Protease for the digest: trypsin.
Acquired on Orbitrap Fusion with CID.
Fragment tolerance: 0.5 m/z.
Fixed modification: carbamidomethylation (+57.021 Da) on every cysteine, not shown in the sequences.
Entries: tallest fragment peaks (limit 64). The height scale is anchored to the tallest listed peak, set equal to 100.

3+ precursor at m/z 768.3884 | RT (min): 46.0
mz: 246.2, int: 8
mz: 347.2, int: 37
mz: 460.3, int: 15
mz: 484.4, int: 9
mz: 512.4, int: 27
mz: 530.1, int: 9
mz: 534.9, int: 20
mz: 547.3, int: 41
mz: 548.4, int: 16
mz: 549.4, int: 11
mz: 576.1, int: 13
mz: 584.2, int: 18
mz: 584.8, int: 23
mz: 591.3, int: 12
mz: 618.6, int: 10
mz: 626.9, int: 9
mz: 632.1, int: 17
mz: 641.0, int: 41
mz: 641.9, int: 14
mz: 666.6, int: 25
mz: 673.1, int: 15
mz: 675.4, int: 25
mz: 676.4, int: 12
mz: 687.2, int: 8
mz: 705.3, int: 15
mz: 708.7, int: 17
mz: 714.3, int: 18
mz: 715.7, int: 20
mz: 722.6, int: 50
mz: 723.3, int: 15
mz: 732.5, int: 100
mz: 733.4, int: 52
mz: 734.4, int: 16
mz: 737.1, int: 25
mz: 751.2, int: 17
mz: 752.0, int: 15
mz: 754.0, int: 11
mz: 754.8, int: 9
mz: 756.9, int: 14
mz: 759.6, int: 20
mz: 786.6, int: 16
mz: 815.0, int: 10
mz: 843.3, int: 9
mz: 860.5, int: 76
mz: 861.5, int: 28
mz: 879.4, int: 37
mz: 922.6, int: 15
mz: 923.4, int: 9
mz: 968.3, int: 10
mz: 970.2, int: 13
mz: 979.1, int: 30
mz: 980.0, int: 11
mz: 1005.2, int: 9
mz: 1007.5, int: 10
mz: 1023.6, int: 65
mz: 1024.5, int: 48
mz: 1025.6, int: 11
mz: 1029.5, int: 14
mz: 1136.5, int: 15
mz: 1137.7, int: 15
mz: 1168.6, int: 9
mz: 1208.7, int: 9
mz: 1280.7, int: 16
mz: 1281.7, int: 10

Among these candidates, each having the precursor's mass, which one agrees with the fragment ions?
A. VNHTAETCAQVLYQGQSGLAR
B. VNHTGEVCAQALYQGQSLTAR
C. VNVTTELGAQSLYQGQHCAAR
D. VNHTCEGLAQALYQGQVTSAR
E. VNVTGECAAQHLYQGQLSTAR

B fits best.

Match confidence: 99%
Peak labels:
246.2	y2
347.2	y3
460.3	y4
512.4	y9^2+
547.3	y5
548.4	y5 iso1
584.2	b11^2+
632.1	b12-H2O^2+
641.0	b12^2+
675.4	y6
676.4	y6 iso1
722.6	b13^2+
732.5	y7
733.4	y7 iso1
786.6	b14^2+
815.0	b15^2+
860.5	y8
861.5	y8 iso1
879.4	b16^2+ or b8-H2O
922.6	b17^2+
970.2	b18-H2O^2+
979.1	b18^2+
1023.6	y9
1024.5	y9 iso1
1029.5	b19^2+
1136.5	y10
1280.7	b12
1281.7	b12 iso1